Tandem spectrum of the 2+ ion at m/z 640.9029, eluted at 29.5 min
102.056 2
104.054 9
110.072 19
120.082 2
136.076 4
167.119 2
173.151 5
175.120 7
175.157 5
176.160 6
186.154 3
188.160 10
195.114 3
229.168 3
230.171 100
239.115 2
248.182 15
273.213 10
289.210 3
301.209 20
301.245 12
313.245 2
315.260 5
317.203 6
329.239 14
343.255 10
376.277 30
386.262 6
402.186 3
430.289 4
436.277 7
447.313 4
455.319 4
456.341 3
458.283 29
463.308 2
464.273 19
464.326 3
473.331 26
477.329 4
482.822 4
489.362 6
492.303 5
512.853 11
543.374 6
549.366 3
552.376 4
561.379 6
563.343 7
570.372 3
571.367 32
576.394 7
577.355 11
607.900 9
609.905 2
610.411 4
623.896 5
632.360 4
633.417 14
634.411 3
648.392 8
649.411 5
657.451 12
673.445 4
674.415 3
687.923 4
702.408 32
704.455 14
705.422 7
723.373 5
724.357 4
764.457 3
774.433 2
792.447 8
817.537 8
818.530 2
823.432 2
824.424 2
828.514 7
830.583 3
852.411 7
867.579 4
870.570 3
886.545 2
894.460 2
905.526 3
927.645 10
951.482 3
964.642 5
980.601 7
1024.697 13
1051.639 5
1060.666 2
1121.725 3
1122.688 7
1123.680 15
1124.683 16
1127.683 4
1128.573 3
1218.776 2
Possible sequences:
* [+229.1629]-AYLAGSIK[+229.1629], probability 99%
Modifications: a TMT 6/10/11-plex tag on the N-terminus and a TMT 6/10/11-plex tag on K8
Elemental formula: C54[13C]8H103N11[15N]2O15
Calculated mass: 1279.7906 Da
Error: +0.5 ppm
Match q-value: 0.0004
From protein: DENN domain-containing protein 10 (DENND10, Q8TCE6)
Protein positions: 153-160
Neutral mass: 1279.791 Da
Ion assignments: 136.076: Imm-Y, 230.171: intact tag, 273.213: a1, 301.209: b1, 376.277: y1, 436.277: a2, 464.273: b2, 489.362: y2, 549.366: a3, 576.394: y3, 577.355: b3, 633.417: y4, 648.392: b4, 704.455: y5, 705.422: b5, 764.457: a6, 774.433: b6-18, 792.447: b6, 817.537: y6, 905.526: b7, 980.601: y7

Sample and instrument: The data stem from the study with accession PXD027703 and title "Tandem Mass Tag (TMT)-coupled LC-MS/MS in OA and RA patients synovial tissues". The sample material stems from Homo sapiens. Proteolysis: trypsin. Setup: Q Exactive, HCD.